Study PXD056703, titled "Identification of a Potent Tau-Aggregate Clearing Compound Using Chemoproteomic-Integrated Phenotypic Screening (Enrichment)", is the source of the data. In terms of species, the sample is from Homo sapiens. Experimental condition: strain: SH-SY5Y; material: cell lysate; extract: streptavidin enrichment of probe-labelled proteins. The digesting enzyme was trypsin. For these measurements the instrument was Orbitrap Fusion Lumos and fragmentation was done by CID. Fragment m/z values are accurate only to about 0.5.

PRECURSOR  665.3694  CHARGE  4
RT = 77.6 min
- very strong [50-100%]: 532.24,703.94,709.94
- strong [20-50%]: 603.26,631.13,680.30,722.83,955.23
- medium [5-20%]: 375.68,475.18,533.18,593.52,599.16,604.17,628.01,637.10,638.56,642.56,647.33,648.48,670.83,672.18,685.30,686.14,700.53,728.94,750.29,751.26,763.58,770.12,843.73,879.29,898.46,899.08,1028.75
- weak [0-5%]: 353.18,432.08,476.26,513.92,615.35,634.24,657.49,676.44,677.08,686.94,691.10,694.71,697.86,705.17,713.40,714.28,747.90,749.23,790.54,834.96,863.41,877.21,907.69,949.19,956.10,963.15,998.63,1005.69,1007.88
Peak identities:
mz,ion
532.24,y(5)
955.23,b(16)²⁺
603.26,y(6)
637.10,b(16)³⁺
533.18,y(5)+i
750.29,y(7)
728.94,b(19)³⁺
763.58,y(19)³⁺
475.18,y(4)
686.14,b(17)³⁺
375.68,y(7)²⁺
898.46,b(15)²⁺
1028.75,b(17)²⁺
604.17,y(6)+i
751.26,y(7)+i
713.40,b(11)²⁺
476.26,y(4)+i
353.18,b(4)-H2O
863.41,y(8)
Possible sequences:
- GVTIPYRPK[TMT6plex]PSSSPVIFAGGQDR (0.99)
PTMs: a TMT 6/10/11-plex tag on K9
Calculated mass: 2657.4492 Da
Precursor mass error: -0.3 ppm
Bonds covered: 7 of 22
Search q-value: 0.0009
Protein: Poly(rC)-binding protein 2 (PCBP2, Q15366)
Location: 177-199
Taxon: Homo sapiens
Precursor neutral mass: 2657.448 Da
Residues the ladder does not order: G1-I4, P5-S11, S12-V15, G20-R23